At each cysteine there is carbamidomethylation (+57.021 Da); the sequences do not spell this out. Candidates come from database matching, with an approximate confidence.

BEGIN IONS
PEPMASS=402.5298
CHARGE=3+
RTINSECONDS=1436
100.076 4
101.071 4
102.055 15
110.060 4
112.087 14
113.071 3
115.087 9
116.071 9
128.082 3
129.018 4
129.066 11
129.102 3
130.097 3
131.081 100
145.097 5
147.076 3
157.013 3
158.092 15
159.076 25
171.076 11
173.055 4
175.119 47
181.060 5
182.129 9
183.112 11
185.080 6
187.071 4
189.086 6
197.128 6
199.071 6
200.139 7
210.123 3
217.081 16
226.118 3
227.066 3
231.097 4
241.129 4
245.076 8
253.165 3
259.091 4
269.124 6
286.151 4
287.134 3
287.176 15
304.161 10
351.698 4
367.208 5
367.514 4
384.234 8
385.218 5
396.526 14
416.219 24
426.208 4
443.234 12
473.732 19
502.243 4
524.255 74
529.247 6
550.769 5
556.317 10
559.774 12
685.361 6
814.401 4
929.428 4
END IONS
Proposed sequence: SATDEEIRER - firm
Modified residues: none
Error: -0.7 ppm
Bond coverage: 8 of 9
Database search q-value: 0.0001
Precursor neutral mass: 1204.568 Da
Peak assignments:
a2: 131.081
y8++: 524.255
y1: 175.119
b2: 159.076
y6++: 416.219
y7++: 473.732
int TD: 217.081
E immonium: 102.055
y1-NH3: 158.092
y4++: 287.176
p-H2O+++: 396.526
R-NH3 immonium: 112.087
y9++: 559.774
y3-NH3: 443.234
y2: 304.161
y4-NH3: 556.317
int DE: 245.076
int TD-CO: 189.086
int TD-H2O: 199.071
y5-NH3: 685.361
y9-H2O++: 550.769
y7-NH3: 929.428
y5++: 351.698
int EE-CO: 231.097
y2-H2O: 286.151
y6-NH3: 814.401
int EE: 259.091
y2-NH3: 287.134
int DE-H2O: 227.066

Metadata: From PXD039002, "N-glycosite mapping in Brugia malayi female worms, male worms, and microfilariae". organism=Brugia malayi. Sample conditions: material: whole worms; time: adult male; treatment: PNGase F deglycosylation in 18O water; extract: total tryptic peptides (no enrichment). The sample was digested using trypsin. MS/MS acquired on Q Exactive.